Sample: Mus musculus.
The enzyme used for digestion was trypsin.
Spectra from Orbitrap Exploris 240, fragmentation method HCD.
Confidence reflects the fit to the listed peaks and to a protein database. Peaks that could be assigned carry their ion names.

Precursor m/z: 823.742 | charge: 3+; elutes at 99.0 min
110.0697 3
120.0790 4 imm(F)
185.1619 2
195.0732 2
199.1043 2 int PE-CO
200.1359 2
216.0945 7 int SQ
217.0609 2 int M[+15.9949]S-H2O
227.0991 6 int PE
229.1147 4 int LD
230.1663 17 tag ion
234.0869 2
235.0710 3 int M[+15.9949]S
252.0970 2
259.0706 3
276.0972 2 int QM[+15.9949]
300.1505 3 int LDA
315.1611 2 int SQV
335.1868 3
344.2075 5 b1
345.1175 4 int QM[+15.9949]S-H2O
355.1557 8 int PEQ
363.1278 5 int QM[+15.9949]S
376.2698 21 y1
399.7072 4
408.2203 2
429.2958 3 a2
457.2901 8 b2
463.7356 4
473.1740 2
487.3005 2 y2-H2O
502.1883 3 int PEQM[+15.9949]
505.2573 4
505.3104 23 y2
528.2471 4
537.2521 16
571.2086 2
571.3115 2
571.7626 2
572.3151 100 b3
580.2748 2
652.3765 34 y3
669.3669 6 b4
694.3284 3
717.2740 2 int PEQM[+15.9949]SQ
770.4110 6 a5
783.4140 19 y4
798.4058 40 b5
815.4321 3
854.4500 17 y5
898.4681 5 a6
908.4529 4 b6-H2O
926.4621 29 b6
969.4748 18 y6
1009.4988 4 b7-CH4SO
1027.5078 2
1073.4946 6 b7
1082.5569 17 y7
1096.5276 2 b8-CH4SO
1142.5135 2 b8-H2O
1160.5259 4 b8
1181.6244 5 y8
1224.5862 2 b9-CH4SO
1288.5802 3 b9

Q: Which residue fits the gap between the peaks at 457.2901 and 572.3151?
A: A residue mass of 115.0269, that of aspartate (D), matches the observed gap of 115.0250.

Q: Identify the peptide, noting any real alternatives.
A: [+229.1629]-NLDPEQM[+15.9949]SQVLDAMFEK[+229.1629]
P(correct): 99%
Alternative assignments: -

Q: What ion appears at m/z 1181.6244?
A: m/z: 1181.6244 | Ion: y8 | Description: the last 8 residues (VLDAMFEK), charge 1+

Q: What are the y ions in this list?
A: y1, y2, y3, y4, y5, y6, y7 and y8.

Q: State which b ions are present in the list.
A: b1, b2, b3, b4, b5, b6, b7, b8 and b9.